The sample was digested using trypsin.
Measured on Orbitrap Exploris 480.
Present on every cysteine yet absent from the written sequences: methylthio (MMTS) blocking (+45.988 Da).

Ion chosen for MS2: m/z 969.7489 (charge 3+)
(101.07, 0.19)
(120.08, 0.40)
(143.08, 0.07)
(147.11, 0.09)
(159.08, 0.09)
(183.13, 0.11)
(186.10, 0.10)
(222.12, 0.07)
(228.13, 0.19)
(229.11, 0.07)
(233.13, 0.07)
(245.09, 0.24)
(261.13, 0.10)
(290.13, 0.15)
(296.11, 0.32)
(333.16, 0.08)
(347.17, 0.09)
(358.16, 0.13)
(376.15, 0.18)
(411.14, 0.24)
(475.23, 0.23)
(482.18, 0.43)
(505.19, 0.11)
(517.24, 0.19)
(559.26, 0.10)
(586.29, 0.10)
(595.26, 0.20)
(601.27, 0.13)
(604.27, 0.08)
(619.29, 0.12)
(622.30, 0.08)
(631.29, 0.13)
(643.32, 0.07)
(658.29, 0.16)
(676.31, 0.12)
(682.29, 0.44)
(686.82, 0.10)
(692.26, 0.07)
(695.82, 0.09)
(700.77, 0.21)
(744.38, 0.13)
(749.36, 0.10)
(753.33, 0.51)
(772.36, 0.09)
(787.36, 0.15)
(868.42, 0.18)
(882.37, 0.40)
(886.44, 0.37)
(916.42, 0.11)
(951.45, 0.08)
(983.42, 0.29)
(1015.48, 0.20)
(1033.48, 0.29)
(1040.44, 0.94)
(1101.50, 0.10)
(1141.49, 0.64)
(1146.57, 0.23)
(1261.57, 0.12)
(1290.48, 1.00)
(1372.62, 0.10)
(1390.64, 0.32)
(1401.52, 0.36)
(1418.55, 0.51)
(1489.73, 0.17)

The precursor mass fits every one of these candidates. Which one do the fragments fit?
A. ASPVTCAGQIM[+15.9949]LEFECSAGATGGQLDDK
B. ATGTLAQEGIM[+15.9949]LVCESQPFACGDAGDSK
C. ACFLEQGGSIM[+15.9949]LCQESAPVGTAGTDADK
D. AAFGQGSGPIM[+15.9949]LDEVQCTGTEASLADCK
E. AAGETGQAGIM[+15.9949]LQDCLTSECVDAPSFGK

Select D (AAFGQGSGPIM[+15.9949]LDEVQCTGTEASLADCK).

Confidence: high
Peak annotations:
y1	147.11
y2	296.11
y3	411.14
y4	482.18
y5	595.26
y6	682.29
y7	753.33
y8	882.37
y9	983.42
y10	1040.44
y11	1141.49
y12	1290.48
y13	1418.55
b2	143.08
b4	347.17
b5	475.23
b7	619.29
b8	676.31
b10	886.44
b11	1033.48
b12	1146.57
b14	1390.64
y13-NH3	1401.52
y13-H2O++	700.77
b7-H2O	601.27
b8-H2O	658.29
b10-H2O	868.42
b11-H2O	1015.48
b14-H2O	1372.62
internal IM[+15.9949]-CO	233.13
internal IM[+15.9949]	261.13
internal FGQ	333.16
internal LDE	358.16
internal M[+15.9949]LD	376.15
internal M[+15.9949]LDE	505.19
Imm-Q	101.07
Imm-F	120.08